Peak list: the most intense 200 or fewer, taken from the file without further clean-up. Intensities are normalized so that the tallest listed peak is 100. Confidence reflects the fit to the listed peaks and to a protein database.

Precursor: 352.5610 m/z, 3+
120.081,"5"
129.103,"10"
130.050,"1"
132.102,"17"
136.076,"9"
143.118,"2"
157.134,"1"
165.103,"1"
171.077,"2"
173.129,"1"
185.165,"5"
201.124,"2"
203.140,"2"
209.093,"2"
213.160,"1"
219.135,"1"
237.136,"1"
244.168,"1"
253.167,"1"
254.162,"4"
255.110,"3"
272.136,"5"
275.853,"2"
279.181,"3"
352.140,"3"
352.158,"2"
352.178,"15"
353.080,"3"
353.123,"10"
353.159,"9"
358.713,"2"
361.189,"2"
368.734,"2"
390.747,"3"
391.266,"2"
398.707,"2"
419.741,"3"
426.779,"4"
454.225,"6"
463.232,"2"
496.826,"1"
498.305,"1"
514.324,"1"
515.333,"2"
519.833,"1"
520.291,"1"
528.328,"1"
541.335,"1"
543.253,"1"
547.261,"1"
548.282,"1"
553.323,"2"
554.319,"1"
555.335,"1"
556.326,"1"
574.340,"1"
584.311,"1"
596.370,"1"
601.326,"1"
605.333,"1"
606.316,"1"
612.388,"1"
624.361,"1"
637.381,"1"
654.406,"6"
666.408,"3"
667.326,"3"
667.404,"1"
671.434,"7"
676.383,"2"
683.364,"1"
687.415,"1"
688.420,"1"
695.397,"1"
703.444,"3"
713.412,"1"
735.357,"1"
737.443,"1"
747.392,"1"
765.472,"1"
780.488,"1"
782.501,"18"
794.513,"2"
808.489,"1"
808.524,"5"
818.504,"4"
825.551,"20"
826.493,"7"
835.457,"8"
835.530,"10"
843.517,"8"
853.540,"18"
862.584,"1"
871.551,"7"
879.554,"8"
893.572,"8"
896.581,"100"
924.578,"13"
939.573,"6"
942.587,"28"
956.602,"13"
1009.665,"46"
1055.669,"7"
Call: VIRERKAAL
How sure: confident, 99%
Molecular formula: C46H86N16O12; Calculated monoisotopic mass: 1054.6611 Da; Precursor mass error: +0.1 ppm; Cleavages seen: 8 of 8; Protein: Cytochrome P450 4B1 (CYP4B1, P13584); Location: 260-268; Species: Homo sapiens; Neutral mass: 1054.661 Da; Residues whose order the peaks leave open: none
Ion assignments: 132.102 = y1; 185.165 = a2; 203.140 = y2; 213.160 = b2; 498.305 = b4; 555.335 = internal IRER; 637.381 = b5-NH3; 654.406 = b5; 687.415 = y6; 688.420 = y6 13C; 765.472 = b6-NH3; 782.501 = b6; 826.493 = y7-NH3; 835.530 = b7-H2O; 843.517 = y7; 853.540 = b7; 896.581 = a8; 924.578 = b8; 939.573 = y8-NH3; 956.602 = y8; 1055.669 = precursor

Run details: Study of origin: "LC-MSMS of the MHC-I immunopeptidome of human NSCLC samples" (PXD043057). The sample under study is from Homo sapiens. Conditions of this sample: material: lung tumor tissue; clinical group: non-small cell lung carcinoma; extract: MHC class I immunoprecipitation (W6/32), eluted peptides. The peptides were not produced by a protease digestion step. The experiment used orbitrap as its mass spectrometer.